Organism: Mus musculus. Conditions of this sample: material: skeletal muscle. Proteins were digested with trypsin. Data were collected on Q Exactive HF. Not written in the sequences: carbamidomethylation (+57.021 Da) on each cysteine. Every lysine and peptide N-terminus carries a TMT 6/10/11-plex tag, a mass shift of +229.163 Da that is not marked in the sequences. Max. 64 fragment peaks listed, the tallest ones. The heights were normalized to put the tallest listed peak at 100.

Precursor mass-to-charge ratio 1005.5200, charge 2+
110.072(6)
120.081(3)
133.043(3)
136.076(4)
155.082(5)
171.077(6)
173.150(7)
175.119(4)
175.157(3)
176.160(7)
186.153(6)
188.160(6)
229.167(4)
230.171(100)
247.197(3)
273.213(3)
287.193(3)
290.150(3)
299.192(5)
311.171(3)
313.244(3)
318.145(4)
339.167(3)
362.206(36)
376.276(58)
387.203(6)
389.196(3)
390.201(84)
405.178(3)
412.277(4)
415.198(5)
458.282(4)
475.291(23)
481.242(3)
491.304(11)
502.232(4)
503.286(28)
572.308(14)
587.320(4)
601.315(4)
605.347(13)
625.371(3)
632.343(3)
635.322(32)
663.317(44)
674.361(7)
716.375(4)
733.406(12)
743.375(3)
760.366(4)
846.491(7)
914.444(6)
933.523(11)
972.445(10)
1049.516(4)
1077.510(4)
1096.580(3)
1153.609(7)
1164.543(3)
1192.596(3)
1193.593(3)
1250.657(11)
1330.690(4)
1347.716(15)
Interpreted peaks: tag ion = 230.171 | b1 = 390.201 | y1 = 376.276 | b3 = 663.317 | a1 = 362.206 | a3 = 635.322 | b2 = 503.286 | a2 = 475.291 | y10 = 1347.716 | y3 = 605.347 | y4 = 733.406 | y9 = 1250.657 | y2 = 491.304 | y6 = 933.523 | y10^2 = 674.361 | y5 = 846.491 | y8 = 1153.609 | b6 = 914.444 | internal PPGY = 415.198 | internal PG = 155.082 | y4-NH3 = 716.375 | b4 = 760.366 | internal PPGYS = 502.232 | internal PGY = 318.145 | Imm-Y = 136.076 | y10-NH3 = 1330.690 | a7 = 1049.516 | b7 = 1077.510 | Imm-C(cam) = 133.043 | y7 = 1096.580 | internal PGYS = 405.178 | b8 = 1164.543
Peptide matches:
- CICPPGYSLQNDK 0.99
PTMs: only the fixed ones
Molecular formula: C81[13C]8H142N20[15N]2O26S2
Calculated monoisotopic mass: 2009.0116 Da
Error: +6.9 ppm
Intensity explained: 79%
Bond coverage: 12 of 12
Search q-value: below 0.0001
Observed mass: 2009.025 Da
Stretches of unproven order: none